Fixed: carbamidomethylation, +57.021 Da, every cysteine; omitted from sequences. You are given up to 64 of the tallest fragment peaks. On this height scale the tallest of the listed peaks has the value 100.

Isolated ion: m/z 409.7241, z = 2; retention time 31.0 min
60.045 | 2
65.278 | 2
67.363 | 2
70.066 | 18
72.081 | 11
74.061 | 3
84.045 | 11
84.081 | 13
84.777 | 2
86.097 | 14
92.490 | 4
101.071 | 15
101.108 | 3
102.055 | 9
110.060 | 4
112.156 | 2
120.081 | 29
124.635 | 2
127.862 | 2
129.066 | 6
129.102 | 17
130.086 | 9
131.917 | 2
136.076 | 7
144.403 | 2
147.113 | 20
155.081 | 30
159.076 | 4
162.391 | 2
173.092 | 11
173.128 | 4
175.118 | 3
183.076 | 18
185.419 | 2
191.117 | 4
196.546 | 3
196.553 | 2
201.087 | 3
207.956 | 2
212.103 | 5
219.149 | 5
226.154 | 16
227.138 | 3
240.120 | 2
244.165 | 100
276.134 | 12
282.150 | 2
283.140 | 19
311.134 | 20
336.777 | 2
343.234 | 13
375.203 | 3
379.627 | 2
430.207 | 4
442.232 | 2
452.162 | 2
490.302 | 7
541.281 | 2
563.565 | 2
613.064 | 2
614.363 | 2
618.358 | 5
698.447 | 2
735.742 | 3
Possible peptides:
- EAGAFVPK (confidence 98%)
Modified residues: none
Chemical formula: C38H59N9O11
Theoretical neutral mass: 817.4334 Da
Precursor error: +0.3 ppm
Bond coverage: 5 of 7
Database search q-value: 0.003
Protein: ATP-citrate synthase (ACLY, A0A671XM43)
Observed mass: 817.434 Da
Residues the ladder does not order: E1-A2, G3-A4
What each peak is: 147.113 y1 | 244.165 y2 | 343.234 y3 | 490.302 y4 | 618.358 y6 | 201.087 b2 | 129.102 y1-H2O | 130.086 y1-NH3 | 226.154 y2-H2O | 227.138 y2-NH3 | 183.076 b2-H2O | 311.134 b4-H2O | 102.055 a1 | 173.092 a2 | 101.071 internal AG-CO | 129.066 internal AG | 276.134 internal GAF | 375.203 internal GAFV | 70.066 imm P | 72.081 imm V | 84.045 imm E-H2O | 84.081 imm K-NH3 | 101.108 imm K | 120.081 imm F

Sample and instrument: The sample comes from Sparus aurata. Proteins were cut into peptides with trypsin. Acquisition instrument: Q Exactive.